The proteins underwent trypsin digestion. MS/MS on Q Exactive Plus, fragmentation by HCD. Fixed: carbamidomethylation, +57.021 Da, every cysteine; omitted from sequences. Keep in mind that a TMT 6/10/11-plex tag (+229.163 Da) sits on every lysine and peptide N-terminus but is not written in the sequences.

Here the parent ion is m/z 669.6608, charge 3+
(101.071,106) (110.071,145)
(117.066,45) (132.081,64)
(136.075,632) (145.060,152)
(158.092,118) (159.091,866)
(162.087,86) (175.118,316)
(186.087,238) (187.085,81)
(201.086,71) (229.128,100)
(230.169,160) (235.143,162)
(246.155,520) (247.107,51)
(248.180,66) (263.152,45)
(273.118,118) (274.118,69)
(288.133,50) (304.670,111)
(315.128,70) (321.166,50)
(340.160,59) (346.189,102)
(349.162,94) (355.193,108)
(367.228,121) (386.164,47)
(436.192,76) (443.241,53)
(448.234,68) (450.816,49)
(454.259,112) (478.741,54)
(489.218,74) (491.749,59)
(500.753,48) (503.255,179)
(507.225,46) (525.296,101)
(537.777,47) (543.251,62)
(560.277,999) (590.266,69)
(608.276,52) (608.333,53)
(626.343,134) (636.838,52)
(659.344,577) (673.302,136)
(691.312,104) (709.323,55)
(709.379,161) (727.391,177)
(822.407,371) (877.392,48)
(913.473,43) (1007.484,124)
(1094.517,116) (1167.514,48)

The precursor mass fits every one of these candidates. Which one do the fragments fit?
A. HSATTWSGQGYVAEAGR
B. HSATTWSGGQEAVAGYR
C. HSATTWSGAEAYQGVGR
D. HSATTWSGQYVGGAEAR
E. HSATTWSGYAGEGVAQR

Final answer: D, HSATTWSGQYVGGAEAR. Matching b and y ions: 13 for A, 11 for B, 11 for C, 16 for D and 12 for E.

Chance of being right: 99%
Fragment annotation: 560.277 [y6], 159.091 [imm(W)], 136.075 [imm(Y)], 659.344 [y7], 246.155 [y2], 822.407 [y8], 175.118 [y1], 186.087 [GQ internal], 503.255 [y5], 727.391 [b5], 709.379 [b5-18], 230.169 [whole tag], 145.060 [SG internal], 110.071 [imm(H)], 626.343 [b4], 1007.484 [y10], 367.228 [b1], 158.092 [y1-17], 273.118 [SGQ internal], 1094.517 [y11], 454.259 [b2], 304.670 [b4-18^2+], 355.193 [b5-18^2+], 101.071 [imm(Q)], 525.296 [b3], 229.128 [y2-17], 201.086 [AE internal], 315.128 [GGAE internal], 274.118 [WS internal], 448.234 [b6-18^2+], 543.251 [y6-17], 491.749 [b7-18^2+], 608.333 [b4-18], 288.133 [TW internal], 500.753 [b7^2+], 117.066 [SG-28 internal], 263.152 [b3^2+], 913.473 [b6]